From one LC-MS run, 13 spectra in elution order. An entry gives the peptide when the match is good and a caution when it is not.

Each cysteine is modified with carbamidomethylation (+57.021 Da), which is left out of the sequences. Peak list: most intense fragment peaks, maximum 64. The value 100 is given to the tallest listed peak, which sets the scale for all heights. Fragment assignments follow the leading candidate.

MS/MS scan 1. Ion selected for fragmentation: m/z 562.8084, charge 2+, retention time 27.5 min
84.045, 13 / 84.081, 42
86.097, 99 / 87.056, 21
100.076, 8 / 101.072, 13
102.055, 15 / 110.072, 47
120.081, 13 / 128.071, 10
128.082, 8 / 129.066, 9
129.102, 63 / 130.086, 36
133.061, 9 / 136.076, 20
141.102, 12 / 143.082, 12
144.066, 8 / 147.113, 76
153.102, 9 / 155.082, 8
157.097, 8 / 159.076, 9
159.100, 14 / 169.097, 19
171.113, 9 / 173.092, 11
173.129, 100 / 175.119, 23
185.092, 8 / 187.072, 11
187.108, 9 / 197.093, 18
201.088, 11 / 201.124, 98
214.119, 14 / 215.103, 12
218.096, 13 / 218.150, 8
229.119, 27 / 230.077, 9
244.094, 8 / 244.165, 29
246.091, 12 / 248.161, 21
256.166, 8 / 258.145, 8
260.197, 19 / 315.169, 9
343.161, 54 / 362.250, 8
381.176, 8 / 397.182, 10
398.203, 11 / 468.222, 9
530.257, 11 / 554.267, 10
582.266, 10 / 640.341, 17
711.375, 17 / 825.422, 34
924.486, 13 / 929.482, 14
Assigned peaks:
- y1 +K, 147.113
- y2 +P, 244.165
- y6, 640.341
- y7 +A, 711.375
- y8 +N, 825.422
- y9 +V, 924.486
- b2 +SL, 201.124
- y1-18, 129.102
- y1-17, 130.086
- a2, 173.129
- AT-18 internal, 155.082
- TG internal, 159.076
- AT internal, 173.092
- VN internal, 214.119
- TTGH internal, 397.182
- imm(K-17), 84.081
- imm(L/I), 86.097
- imm(N), 87.056
- imm(H), 110.072
Possible peptides: {"SLVNATTGHPK": "confident"}

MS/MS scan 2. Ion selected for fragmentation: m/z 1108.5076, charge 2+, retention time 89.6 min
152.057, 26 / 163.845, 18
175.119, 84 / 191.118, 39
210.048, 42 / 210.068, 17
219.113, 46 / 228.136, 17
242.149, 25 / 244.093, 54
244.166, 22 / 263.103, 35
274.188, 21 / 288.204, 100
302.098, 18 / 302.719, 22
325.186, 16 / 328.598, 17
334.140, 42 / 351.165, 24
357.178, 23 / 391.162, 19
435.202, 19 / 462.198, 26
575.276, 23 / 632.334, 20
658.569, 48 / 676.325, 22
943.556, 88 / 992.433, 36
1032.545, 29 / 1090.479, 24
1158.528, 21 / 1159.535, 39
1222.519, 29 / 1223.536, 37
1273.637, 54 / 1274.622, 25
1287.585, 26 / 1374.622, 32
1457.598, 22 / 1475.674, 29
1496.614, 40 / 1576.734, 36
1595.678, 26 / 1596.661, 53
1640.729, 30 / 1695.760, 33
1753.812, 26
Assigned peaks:
- y1 +R, 175.119
- y2 +L, 288.204
- y5 +QTD, 632.334
- y11, 1222.519
- b2 +AF, 219.113
- b3 +D, 334.140
- b4 +Q, 462.198
- b5 +L, 575.276
- b6 +T, 676.325
- a2, 191.118
- DQL internal, 357.178
- FDQ internal, 391.162
Possible peptides: {"AFDQLTTSQGAADEM(ox)QTDLR at M+2": "probable"}

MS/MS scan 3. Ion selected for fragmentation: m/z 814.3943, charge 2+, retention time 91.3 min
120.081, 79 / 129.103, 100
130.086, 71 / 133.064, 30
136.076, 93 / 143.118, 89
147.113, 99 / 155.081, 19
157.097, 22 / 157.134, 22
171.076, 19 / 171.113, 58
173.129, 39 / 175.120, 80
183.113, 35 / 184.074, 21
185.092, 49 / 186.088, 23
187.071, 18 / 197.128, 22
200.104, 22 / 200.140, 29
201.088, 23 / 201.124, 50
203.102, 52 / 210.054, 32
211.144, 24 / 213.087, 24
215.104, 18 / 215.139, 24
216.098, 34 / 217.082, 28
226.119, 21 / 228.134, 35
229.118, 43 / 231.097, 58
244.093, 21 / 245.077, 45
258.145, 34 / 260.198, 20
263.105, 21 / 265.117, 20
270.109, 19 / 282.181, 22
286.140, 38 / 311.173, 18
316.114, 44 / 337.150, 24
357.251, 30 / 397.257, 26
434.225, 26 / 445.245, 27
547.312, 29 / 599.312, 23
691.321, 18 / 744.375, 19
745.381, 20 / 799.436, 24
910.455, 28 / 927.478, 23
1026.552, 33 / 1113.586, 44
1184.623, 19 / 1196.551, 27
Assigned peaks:
- y1 +K, 147.113
- y4 +ASE, 434.225
- y5 +I, 547.312
- b2 +AV, 171.113
- b3 +D, 286.140
- y1-18, 129.103
- y1-17, 130.086
- a2, 143.118
- a3, 258.145
- DEA internal, 316.114
- imm(Y), 136.076
Possible peptides: {"AVDEAMNSYVIASEK at M+1": "likely"}

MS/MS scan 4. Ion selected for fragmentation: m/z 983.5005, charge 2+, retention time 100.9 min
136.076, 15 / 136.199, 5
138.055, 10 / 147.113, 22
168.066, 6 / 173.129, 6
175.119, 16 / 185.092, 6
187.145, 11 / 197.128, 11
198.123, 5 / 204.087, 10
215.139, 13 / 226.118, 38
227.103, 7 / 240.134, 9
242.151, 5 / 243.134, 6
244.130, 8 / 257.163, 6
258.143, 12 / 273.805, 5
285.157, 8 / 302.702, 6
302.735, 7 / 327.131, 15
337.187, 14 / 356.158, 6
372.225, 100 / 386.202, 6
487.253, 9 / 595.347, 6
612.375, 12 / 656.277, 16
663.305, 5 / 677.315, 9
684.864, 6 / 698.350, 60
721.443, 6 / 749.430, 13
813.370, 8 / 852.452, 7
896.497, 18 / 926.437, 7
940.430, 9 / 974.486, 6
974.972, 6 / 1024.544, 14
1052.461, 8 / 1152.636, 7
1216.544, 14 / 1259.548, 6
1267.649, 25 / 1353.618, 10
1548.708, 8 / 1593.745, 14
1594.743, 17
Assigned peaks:
- y1 +K, 147.113
- y3 +PQ, 372.225
- y4 +D, 487.253
- y6 +PN, 698.350
- y7 +D, 813.370
- y10 +FQQ, 1216.544
- y11 +H, 1353.618
- y11^2, 677.315
- y16^2, 926.437
- b2 +IT, 215.139
- b6, 612.375
- b7 +H, 749.430
- b8 +F, 896.497
- b9 +Q, 1024.544
- b10 +Q, 1152.636
- b11 +D, 1267.649
- b14 +PND, 1593.745
- y2-18, 257.163
- y2-17, 258.143
- y9-17, 1052.461
- b2-18, 197.128
- b6-17, 595.347
- a2, 187.145
- parent-17^2, 974.486
- PQ-28 internal, 198.123
- PQ internal, 226.118
- LGN internal, 285.157
- DPN internal, 327.131
- TLGN internal, 386.202
- b14 M+1, 1594.743
Possible peptides: {"ITLGNLHFQQDPNDPQK at M+1": "confident"}

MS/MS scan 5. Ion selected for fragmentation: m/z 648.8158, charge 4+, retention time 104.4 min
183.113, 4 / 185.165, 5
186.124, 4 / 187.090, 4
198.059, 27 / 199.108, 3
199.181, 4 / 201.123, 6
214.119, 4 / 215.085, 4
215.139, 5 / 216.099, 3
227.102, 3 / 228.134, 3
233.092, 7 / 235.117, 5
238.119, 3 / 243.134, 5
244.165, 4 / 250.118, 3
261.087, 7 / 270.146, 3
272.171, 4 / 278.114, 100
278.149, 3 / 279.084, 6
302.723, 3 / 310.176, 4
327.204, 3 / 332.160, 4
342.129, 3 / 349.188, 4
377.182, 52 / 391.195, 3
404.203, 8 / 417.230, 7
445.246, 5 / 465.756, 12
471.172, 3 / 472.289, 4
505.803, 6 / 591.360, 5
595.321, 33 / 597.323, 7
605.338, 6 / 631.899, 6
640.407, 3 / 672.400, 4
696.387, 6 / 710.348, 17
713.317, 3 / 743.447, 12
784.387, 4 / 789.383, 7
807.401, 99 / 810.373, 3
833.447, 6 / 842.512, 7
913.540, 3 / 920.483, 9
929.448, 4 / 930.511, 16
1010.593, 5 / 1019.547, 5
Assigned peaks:
- y2 +YK, 310.176
- y3^2 +S, 199.108
- y5 +SI, 597.323
- y6 +V, 696.387
- y7 +H, 833.447
- y7^2, 417.230
- y8 +P, 930.511
- y8^2, 465.756
- y16^2, 929.448
- b2 +MM(ox), 279.084
- y14-18^2, 807.401
- b2-64, 215.085
- AGS internal, 216.099
- PED internal, 342.129
- PEDE internal, 471.172
Possible peptides: {"MM(ox)AGSLKPEDENTELPHVSISYK": "possible", "M(ox)MAGSLKPEDENTELPHVSISYK": "unlikely"}

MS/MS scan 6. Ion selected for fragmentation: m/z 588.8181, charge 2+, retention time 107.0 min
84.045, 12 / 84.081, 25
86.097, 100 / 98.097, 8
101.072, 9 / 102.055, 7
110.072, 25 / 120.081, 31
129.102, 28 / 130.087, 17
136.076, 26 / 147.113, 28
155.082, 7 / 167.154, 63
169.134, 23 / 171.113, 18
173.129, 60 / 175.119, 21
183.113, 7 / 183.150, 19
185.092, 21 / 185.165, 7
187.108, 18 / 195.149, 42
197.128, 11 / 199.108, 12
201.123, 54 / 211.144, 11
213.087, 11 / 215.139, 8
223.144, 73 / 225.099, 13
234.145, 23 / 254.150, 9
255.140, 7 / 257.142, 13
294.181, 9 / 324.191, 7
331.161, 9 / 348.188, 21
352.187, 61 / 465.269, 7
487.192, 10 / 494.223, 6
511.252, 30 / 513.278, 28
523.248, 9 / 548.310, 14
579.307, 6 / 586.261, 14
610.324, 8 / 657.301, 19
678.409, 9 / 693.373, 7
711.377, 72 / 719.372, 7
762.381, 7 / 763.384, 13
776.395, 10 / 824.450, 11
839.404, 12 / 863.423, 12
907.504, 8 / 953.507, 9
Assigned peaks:
- y1 +K, 147.113
- y2 +F, 294.181
- y4 +NN(deam), 523.248
- y6 +PV, 719.372
- y7 +G, 776.395
- y8 +S, 863.423
- b2 +SL, 201.123
- y1-18, 129.102
- y1-17, 130.087
- b2-18, 183.113
- a2, 173.129
- GPV internal, 254.150
- imm(K-17), 84.081
- imm(L/I), 86.097
- imm(F), 120.081
Possible peptides: {"SLLSGPVNN(deam)FK": "possible", "SLLSGPVN(deam)NFK": "possible"}

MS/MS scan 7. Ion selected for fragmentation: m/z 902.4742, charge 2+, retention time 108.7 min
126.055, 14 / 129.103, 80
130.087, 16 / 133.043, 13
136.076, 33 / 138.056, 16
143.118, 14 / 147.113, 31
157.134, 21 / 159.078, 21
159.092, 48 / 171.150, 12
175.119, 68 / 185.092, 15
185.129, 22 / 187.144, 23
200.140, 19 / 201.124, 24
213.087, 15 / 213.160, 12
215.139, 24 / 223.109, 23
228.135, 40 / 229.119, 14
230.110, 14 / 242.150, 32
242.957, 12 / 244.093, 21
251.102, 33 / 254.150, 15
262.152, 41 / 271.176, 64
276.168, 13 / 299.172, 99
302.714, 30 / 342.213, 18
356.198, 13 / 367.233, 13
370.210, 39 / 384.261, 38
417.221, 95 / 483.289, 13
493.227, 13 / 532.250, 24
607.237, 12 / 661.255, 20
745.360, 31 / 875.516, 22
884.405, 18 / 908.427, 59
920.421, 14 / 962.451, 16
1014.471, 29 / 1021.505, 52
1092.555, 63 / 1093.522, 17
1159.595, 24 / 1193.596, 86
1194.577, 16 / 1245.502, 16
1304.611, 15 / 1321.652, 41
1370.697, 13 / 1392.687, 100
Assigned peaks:
- y1 +R, 175.119
- y4 +GGQ, 417.221
- y5 +D, 532.250
- y7 +NV, 745.360
- y8 +Y, 908.427
- y9 +L, 1021.505
- y11 +TA, 1193.596
- y12 +Q, 1321.652
- y13 +A, 1392.687
- b2 +IA, 185.129
- b3 +G, 242.150
- b4 +G, 299.172
- b6 +IA, 483.289
- b14-17, 1370.697
- a2, 157.134
- a4, 271.176
- GGI internal, 228.135
- GIAQ internal, 370.210
- imm(Y), 136.076
Possible peptides: {"IAGGIAQTALYNVDGGQR": "confident"}

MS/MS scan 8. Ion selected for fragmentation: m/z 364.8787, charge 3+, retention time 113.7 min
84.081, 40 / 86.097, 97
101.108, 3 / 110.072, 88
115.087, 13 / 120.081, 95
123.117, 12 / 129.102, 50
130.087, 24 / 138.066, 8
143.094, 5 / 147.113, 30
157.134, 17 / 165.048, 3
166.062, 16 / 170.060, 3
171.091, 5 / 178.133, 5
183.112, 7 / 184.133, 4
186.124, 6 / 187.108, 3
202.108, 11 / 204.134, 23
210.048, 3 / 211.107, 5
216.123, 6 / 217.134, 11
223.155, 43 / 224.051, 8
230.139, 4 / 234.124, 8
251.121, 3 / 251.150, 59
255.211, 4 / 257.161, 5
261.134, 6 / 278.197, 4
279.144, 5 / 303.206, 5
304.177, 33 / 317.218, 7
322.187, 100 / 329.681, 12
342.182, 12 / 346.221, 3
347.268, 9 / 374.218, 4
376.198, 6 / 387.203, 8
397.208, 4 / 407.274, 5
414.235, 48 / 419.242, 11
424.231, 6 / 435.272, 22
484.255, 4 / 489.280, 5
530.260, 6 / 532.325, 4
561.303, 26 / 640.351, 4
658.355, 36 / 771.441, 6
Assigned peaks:
- y1 +K, 147.113
- y2 +G, 204.134
- y3 +L, 317.218
- y4 +N(-nh3), 414.235
- y5 +F, 561.303
- y6 +P, 658.355
- y6^2, 329.681
- y7 +I, 771.441
- b3 +AIH, 322.187
- b4 +I, 435.272
- b5 +P, 532.325
- y1-18, 129.102
- y1-17, 130.087
- y2-18, 186.124
- y2-17, 187.108
- y4-17, 397.208
- b3-18, 304.177
- a2, 157.134
- a4, 407.274
- N(-nh3)L-28 internal, 183.112
- N(-nh3)L internal, 211.107
- IH-28 internal, 223.155
- IH internal, 251.150
- imm(K-17), 84.081
- imm(L/I), 86.097
- imm(K), 101.108
- imm(H), 110.072
- imm(F), 120.081
Possible peptides: {"AIHIPFN(-nh3)LGK": "likely"}

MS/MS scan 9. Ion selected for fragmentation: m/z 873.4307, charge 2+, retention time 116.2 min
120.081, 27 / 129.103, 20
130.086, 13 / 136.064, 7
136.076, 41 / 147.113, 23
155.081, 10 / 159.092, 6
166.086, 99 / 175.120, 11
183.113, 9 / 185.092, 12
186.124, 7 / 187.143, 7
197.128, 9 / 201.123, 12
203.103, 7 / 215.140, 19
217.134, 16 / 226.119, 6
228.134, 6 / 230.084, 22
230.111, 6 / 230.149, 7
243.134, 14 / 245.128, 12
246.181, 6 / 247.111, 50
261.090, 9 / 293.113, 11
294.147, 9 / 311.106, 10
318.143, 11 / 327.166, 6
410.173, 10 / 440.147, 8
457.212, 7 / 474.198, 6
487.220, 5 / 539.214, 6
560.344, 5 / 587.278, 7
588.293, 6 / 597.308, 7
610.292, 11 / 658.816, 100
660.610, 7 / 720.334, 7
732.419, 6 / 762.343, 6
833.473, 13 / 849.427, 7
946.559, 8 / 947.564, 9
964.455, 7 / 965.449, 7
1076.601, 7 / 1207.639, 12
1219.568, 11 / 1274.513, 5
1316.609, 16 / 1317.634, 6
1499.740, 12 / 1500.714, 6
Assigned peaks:
- y1 +K, 147.113
- y2 +V, 246.181
- y5 +TNV, 560.344
- y7 +TA, 732.419
- y8 +T, 833.473
- y9 +I, 946.559
- b2 +VM(ox), 247.111
- b3 +Y, 410.173
- b4 +E, 539.214
- y1-18, 129.103
- y1-17, 130.086
- b2-64, 183.113
- M(ox)YE internal, 440.147
- imm(Y), 136.076
- y9 M+1, 947.564
Possible peptides: {"VM(ox)YEMEITTATNVVK at M+1": "confident"}

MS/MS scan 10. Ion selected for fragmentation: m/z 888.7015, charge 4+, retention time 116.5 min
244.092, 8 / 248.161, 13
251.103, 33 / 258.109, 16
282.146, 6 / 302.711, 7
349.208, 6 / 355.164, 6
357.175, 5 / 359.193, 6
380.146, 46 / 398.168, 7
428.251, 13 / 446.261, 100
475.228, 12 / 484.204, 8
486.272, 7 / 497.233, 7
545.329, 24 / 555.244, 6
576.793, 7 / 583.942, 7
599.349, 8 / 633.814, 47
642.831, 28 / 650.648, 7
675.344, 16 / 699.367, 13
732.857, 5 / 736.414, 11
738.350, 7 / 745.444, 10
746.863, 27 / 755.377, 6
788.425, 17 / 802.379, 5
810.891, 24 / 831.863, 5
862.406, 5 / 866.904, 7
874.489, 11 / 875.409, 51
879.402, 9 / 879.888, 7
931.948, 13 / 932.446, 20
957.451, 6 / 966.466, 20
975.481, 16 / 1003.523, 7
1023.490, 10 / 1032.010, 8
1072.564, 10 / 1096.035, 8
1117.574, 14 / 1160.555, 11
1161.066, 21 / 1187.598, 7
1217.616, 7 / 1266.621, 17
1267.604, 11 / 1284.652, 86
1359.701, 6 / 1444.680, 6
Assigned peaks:
- y2 +TK, 248.161
- y3 +T, 349.208
- y4 +P, 446.261
- y5 +V, 545.329
- y7 +TV, 745.444
- y8 +E, 874.489
- y9 +E, 1003.523
- y10 +N, 1117.574
- y12 +EL, 1359.701
- b4, 486.272
- b5 +L, 599.349
- b6 +H, 736.414
- b10^2, 576.793
- b11 +N, 1266.621
- b11^2, 633.814
- b13^2 +PE, 746.863
- b14^2 +Q, 810.891
- b15^2 +E, 875.409
- b15^3, 583.942
- b16^2 +I, 931.948
- b17^2 +S, 975.481
- b17^3, 650.648
- b18^2 +L, 1032.010
- b19^2 +Q, 1096.035
- b20^2 +E, 1160.555
- y4-18, 428.251
- b13-17^2, 738.350
- b14-17^2, 802.379
- b15-17^2, 866.904
- b17-18^2, 966.466
- b18-17^2, 1023.490
- b25-18^2, 1444.680
- NE internal, 244.092
- EQ internal, 258.109
- PEQ internal, 355.164
- ELN internal, 357.175
- PEQE internal, 484.204
- b16^2 M+1, 932.446
- b20^2 M+1, 1161.066
Possible peptides: {"RVTELHNTSNNPEQEISLQELNEETVVPTTK at M+2": "confident"}

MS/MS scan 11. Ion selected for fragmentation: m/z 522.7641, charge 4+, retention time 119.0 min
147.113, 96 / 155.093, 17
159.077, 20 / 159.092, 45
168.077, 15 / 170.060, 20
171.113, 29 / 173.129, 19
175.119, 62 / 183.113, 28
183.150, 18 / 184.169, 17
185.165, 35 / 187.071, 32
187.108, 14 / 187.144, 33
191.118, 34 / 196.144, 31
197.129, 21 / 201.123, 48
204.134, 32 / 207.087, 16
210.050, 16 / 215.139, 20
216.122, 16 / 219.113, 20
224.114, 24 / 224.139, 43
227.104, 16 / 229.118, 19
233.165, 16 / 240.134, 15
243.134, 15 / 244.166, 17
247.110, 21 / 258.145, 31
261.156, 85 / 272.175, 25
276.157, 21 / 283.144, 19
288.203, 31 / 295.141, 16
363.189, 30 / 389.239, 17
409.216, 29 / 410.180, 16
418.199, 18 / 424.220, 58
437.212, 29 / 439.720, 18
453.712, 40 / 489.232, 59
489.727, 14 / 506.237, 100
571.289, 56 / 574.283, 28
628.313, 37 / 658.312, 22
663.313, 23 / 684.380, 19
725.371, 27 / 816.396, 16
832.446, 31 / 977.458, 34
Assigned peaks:
- y1 +K, 147.113
- y2 +G, 204.134
- y3 +G, 261.156
- y4 +Y, 424.220
- y5 +F, 571.289
- y6 +L, 684.380
- b7^2, 418.199
- b8^2 +A, 453.712
- b9 +A, 977.458
- b9^2, 489.232
- b11^2 +LG, 574.283
- y2-17, 187.108
- b5-18^2, 295.141
- HLDA internal, 437.212
Possible peptides: {"FNAHHLDAALGEQLFYGGK": "confident"}

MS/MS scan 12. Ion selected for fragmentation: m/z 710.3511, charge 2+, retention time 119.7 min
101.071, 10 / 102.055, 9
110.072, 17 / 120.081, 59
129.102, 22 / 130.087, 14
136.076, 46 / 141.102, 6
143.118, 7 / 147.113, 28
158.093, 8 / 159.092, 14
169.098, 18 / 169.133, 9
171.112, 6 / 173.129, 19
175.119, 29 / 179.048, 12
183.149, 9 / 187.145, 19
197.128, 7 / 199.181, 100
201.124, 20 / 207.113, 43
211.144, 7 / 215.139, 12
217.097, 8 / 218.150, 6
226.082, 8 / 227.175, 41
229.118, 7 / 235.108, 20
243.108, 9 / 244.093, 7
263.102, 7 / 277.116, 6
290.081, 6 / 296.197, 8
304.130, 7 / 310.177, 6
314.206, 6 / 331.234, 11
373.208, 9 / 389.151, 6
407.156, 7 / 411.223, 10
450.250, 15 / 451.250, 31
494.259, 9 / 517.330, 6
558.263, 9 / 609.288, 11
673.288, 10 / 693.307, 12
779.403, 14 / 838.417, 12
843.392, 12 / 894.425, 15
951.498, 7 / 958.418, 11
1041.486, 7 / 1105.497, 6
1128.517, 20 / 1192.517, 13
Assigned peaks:
- y1 +K, 147.113
- y2 +Y, 310.177
- y3 +T, 411.223
- y4 +M(ox), 558.263
- y5 +D, 673.288
- y7 +GI, 843.392
- y8 +D, 958.418
- y9 +F, 1105.497
- y10 +S, 1192.517
- b2 +IL, 227.175
- b3 +S, 314.206
- y1-18, 129.102
- y1-17, 130.087
- y4-64, 494.259
- y5-64, 609.288
- y8-64, 894.425
- y9-64, 1041.486
- y10-64, 1128.517
- b3-18, 296.197
- a2, 199.181
- SFDG internal, 407.156
- imm(F), 120.081
- imm(Y), 136.076
Possible peptides: {"ILSFDGIDM(ox)TYK at M+1": "confident"}

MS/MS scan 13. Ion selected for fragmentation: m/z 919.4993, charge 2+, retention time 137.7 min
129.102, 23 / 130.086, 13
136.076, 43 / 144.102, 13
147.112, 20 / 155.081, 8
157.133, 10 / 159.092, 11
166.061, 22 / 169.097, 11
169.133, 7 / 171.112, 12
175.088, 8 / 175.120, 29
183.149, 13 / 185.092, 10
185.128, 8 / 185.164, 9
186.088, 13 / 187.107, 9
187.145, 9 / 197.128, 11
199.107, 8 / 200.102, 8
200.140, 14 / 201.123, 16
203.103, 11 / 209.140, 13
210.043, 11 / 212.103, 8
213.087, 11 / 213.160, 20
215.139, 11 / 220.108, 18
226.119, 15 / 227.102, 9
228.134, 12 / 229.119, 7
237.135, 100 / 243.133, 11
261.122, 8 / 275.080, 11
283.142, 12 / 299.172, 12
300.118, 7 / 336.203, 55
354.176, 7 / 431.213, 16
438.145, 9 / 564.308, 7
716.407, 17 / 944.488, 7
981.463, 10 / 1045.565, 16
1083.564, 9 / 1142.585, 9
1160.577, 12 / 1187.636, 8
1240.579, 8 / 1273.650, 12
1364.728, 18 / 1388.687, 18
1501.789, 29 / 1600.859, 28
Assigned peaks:
- y1 +R, 175.120
- y6, 716.407
- y9 +TID, 1045.565
- y10 +D, 1160.577
- y12 +DL, 1388.687
- y13 +I, 1501.789
- y14 +V, 1600.859
- b2 +VH, 237.135
- b3 +V, 336.203
- b5 +ID, 564.308
- y10-18, 1142.585
- a2, 209.140
Possible peptides: {"VHVIDLDTIDISNLNR at M+1": "confident"}

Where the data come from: Species listed for the study: Caenorhabditis elegans and Homo sapiens. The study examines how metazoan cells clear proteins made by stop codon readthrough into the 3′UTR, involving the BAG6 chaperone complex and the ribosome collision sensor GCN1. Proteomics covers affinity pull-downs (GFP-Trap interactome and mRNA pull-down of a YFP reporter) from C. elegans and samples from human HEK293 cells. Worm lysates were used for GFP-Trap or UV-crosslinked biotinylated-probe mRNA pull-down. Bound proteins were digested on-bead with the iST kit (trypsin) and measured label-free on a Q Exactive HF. The sample was digested using trypsin. Instrument: Q Exactive HF; fragmentation: HCD.